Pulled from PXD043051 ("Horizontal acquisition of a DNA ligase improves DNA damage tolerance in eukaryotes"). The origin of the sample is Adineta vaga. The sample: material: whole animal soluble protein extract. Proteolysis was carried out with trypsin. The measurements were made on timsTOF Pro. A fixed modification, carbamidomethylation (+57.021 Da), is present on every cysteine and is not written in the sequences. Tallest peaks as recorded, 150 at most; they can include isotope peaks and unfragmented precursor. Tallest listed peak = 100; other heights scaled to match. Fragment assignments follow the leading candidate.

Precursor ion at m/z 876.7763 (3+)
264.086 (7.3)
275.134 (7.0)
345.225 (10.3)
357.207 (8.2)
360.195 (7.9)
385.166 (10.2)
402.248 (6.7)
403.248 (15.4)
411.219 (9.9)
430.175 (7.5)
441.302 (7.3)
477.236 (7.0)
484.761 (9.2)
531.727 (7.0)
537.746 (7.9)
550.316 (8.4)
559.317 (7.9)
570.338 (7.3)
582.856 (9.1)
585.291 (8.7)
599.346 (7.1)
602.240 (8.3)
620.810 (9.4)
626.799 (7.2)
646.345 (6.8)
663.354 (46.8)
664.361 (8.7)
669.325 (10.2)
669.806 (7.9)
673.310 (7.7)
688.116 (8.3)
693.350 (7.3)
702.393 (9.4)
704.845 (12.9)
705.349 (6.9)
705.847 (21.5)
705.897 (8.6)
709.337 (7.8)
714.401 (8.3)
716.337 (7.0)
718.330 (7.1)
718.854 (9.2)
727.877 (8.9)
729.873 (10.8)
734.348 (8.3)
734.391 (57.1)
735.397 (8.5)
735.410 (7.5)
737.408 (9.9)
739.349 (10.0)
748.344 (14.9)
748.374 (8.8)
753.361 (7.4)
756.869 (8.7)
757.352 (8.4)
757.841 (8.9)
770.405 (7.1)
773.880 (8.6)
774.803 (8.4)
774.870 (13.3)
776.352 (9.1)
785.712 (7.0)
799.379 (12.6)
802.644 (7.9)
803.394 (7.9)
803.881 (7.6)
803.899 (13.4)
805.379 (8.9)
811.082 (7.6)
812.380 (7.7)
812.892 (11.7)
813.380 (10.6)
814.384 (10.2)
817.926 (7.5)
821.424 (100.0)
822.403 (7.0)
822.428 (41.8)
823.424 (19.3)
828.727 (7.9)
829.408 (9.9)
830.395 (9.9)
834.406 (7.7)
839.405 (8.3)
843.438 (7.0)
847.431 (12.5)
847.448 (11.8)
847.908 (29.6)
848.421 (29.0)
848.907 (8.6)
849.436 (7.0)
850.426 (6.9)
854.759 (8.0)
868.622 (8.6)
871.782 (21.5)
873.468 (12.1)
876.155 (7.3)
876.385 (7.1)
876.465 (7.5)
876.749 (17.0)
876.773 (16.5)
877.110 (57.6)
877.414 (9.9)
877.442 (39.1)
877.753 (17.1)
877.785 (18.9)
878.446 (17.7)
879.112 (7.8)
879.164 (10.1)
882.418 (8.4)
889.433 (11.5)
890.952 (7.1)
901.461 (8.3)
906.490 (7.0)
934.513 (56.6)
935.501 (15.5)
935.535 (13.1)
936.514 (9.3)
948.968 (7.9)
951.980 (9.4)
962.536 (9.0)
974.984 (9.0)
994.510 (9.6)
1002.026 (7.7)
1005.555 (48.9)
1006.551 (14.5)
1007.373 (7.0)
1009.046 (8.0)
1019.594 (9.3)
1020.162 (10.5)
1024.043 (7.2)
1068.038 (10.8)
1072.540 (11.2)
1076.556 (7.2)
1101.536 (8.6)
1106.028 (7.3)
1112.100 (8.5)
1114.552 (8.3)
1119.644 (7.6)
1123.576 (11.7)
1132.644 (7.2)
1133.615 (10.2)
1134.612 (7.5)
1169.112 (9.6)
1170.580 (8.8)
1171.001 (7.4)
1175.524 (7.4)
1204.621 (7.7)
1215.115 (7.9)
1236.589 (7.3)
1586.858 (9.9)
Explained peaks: 345.225 -> y3; 402.248 -> y4; 663.354 -> y6; 734.391 -> y7; 821.424 -> y8; 411.219 -> y8²⁺; 934.513 -> y9; 1005.555 -> y10; 1133.615 -> y11; 646.345 -> y13²⁺; 817.926 -> y16²⁺; 748.374 -> b6; 847.431 -> b7; 994.510 -> b8; 669.325 -> b11²⁺; 704.845 -> b12²⁺; 812.380 -> b14²⁺; 847.908 -> b15²⁺; 830.395 -> b7-NH3; 1204.621 -> b10-H2O; 739.349 -> b13-H2O²⁺; 803.394 -> b14-H2O²⁺; 803.881 -> b14-NH3²⁺; 839.405 -> b15-NH3²⁺; 974.984 -> b18-NH3²⁺; 876.773 -> p³⁺; 664.361 -> y6 M+1; 705.349 -> b12²⁺ M+1; 735.397 -> y7 M+1; 803.899 -> b14-H2O²⁺ M+1; 822.428 -> y8 M+1; 1006.551 -> y10 M+1; 1134.612 -> y11 M+1
Top candidate: KYPMLDVFLDDASQALSANFGAVR
Assignment confidence: 0.99
Formula: C118H182N30O36S | Monoisotopic mass: 2627.3054 Da | Precursor error: +0.6 ppm | Intensity explained: 35% | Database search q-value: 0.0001 | From protein: Doublecortin domain-containing protein (XAT740_LOCUS56021, A0A816F8T0) | Residues: 70-93 | Measured neutral mass: 2627.307 Da | Residues the ladder does not order: K1-D6, L9-D11, N19-F20, A22-R24